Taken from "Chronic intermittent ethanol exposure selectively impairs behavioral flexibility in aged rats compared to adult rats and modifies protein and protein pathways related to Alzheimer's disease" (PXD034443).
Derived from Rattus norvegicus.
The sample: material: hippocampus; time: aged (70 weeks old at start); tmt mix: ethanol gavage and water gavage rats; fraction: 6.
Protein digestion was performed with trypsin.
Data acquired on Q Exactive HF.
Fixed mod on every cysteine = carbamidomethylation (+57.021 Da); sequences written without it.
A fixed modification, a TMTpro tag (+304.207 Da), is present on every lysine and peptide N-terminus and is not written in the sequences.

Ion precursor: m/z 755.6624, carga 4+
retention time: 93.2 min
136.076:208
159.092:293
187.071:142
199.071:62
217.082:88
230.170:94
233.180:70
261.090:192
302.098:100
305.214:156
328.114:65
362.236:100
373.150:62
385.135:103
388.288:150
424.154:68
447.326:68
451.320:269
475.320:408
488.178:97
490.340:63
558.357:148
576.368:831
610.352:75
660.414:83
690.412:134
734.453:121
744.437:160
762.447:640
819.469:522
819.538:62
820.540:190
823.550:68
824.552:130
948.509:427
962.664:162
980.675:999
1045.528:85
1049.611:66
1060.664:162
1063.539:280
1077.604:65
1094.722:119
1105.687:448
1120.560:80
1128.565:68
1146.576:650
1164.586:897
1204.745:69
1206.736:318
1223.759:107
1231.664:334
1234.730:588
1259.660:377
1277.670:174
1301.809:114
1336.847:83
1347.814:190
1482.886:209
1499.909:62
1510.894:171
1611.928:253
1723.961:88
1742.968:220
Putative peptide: unknown
Neutral mass: 3018.620 Da